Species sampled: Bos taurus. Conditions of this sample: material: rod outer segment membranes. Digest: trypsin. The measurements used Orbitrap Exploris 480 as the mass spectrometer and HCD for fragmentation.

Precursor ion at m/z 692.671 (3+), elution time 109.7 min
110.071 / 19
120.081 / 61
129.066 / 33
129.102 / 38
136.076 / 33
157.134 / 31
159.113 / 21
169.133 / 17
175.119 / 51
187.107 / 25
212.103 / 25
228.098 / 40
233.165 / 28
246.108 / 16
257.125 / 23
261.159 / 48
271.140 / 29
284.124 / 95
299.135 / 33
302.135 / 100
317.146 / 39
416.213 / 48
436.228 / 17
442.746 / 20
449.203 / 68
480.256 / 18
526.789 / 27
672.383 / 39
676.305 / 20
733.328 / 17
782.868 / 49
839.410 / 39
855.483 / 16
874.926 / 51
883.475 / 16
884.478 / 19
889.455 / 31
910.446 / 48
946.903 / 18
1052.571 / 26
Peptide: GAQAAIVVYDITNEESFAR with a sodium ion in place of a proton (+21.982 Da); the site is not settled
Estimated probability: 40%
Not ruled out: another sequence or form, 60%
Peak assignments: [(120.08, "imm(F)"), (175.12, "y1"), (874.93, "y15^2"), (782.87, "y13^2"), (910.45, "y16^2"), (839.41, "y14^2"), (129.07, "b2"), (136.08, "imm(Y)"), (271.14, "int AQA"), (257.13, "b3"), (480.26, "y4"), (733.33, "y12^2")]